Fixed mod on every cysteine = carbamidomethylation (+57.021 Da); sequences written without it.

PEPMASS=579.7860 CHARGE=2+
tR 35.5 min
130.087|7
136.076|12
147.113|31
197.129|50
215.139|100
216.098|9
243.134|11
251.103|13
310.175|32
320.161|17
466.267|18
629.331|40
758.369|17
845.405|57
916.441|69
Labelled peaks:
y1-17 130.087
Y immonium 136.076
y1 147.113
a2 215.139
b2 243.134
y2 310.175
YK[+27.9949] internal 320.161
y3 466.267
y4 629.331
y5 758.369
y6 845.405
y7 916.441
Suggested sequence: EIASEYK[+27.9949]YK
Confidence: fairly high, 90%
Modifications: formylation on K7
Formula: C53H79N11O18
Precursor error: -2.6 ppm
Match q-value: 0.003
Species: Mus musculus
Observed mass: 1157.557 Da

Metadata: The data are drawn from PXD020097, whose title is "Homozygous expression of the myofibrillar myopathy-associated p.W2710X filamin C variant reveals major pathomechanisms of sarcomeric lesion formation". The specimen is from Mus musculus. The proteins were cleaved with trypsin. Run on Q Exactive.